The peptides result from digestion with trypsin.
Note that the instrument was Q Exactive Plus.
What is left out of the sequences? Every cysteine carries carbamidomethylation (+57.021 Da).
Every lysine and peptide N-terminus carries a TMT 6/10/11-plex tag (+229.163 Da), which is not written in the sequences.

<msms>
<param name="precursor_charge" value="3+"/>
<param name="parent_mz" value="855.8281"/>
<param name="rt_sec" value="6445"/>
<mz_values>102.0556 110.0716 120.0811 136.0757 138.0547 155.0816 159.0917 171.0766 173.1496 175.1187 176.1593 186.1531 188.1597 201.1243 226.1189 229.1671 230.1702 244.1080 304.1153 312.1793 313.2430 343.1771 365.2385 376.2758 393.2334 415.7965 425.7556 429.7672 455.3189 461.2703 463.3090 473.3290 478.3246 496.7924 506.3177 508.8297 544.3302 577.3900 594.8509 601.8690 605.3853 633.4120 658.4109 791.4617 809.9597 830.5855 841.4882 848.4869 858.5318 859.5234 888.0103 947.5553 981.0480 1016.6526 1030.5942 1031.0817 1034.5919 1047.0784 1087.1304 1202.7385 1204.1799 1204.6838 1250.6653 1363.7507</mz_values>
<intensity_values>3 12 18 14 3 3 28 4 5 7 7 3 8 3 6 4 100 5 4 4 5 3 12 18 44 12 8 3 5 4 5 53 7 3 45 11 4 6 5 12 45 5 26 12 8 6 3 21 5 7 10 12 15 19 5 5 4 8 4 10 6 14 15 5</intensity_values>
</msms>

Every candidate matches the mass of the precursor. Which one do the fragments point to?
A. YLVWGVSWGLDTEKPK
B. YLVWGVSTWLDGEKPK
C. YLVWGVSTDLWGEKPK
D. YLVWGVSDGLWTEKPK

Pick C, YLVWGVSTDLWGEKPK.

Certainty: 0.99
Assignments: 102.0556 (imm. E); 136.0757 (imm. Y); 159.0917 (imm. W); 230.1702 (cleaved tag); 244.1080 (internal WG); 304.1153 (internal STD); 343.1771 (internal VWG); 365.2385 (a1); 376.2758 (y1); 393.2334 (b1); 415.7965 (y3++); 455.3189 (y2-H2O); 473.3290 (y2); 478.3246 (a2); 506.3177 (b2); 508.8297 (y5++); 544.3302 (internal GEK); 577.3900 (a3); 601.8690 (y6++); 605.3853 (b3); 658.4109 (y7++); 791.4617 (b4); 809.9597 (y10++); 830.5855 (y3); 848.4869 (b5); 888.0103 (y12++); 947.5553 (b6); 981.0480 (y13++); 1016.6526 (y5); 1034.5919 (b7); 1047.0784 (b14++); 1087.1304 (y15++); 1202.7385 (y6); 1250.6653 (b9); 1363.7507 (b10)